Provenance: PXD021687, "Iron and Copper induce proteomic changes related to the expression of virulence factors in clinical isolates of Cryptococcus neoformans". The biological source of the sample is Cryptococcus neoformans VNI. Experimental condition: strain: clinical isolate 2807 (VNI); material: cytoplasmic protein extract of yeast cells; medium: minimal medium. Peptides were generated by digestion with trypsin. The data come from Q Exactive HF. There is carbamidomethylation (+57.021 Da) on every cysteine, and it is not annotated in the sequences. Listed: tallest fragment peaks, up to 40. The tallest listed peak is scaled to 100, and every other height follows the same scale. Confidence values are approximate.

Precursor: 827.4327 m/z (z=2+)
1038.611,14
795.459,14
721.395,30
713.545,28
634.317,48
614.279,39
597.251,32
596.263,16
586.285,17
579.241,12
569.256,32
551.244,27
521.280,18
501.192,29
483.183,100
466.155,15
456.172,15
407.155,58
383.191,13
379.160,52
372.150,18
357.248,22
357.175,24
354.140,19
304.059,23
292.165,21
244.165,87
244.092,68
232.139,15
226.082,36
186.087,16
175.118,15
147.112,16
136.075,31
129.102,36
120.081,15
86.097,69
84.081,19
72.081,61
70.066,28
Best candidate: [Acetyl]-SNYKVADISLAAFGR
Assignment confidence: 99%
PTMs: acetylation on the N-terminus
Molecular formula: C74H116N20O23
Calculated monoisotopic mass: 1652.8522 Da
Explained intensity: 45%
Bond coverage: 7 of 14
Organism: Cryptococcus neoformans
Precursor neutral mass: 1652.851 Da
Explained peaks:
* 72.081 = immonium V
* 84.081 = immonium K-NH3
* 86.097 = immonium L/I
* 120.081 = immonium F
* 136.075 = immonium Y
* 175.118 = y1
* 226.082 = b2-H2O
* 232.139 = y2
* 244.092 = b2
* 292.165 = internal YK
* 379.160 = a3
* 407.155 = b3
* 521.280 = y5
* 634.317 = b5
* 721.395 = y7